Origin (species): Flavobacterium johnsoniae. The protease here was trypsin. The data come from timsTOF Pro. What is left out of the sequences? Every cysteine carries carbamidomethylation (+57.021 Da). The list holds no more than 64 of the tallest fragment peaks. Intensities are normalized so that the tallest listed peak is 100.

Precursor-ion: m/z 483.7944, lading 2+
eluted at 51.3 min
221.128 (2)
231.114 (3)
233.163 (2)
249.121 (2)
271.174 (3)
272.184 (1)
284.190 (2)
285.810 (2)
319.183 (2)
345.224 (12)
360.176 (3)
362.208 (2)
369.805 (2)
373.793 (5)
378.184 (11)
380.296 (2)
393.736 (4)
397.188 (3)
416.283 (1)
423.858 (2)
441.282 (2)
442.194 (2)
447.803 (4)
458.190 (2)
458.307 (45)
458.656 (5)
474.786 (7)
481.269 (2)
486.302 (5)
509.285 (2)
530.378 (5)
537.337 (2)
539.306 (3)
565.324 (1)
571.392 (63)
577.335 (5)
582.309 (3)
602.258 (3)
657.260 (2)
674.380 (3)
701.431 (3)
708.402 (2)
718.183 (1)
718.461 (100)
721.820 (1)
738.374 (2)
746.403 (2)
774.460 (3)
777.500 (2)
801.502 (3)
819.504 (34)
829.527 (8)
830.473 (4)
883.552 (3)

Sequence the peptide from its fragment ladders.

Precursor at m/z 483.7944 and 2+, hence neutral mass 965.574 Da.

y ions read from the C-terminal end; the starting point is water plus a proton (19.018):
y? 345.224: +326.206 = unidentified residues
y? 458.307: +113.083 = L/I
y? 571.392: +113.085 = L/I
y? 718.461: +147.069 = F
y? 819.504: +101.043 = T
Whole peptide (MH+) minus the last y ion: 147.08 = F

The steps fix FTFLL[326.206 Da], where a mass stands for residues that they leave open. Mass does not tell L from I, so L stands for either.

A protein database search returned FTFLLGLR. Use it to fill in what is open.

- GLR: calculated 326.207, observed 326.206
Total: 965.570 Da calculated, 965.574 Da from the precursor.

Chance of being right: 0.99
Peak annotations: a2 = 221.128 | b2-H2O = 231.114 | b2 = 249.121 | y2-NH3 = 271.174 | y3 = 345.224 | int. TFL = 362.208 | b3-H2O = 378.184 | y4-NH3 = 441.282 | y4 = 458.307 | p-H2O^2 = 474.786 | y5 = 571.392 | y6-NH3 = 701.431 | y6 = 718.461 | b7-H2O = 774.460 | y7-H2O = 801.502 | y7 = 819.504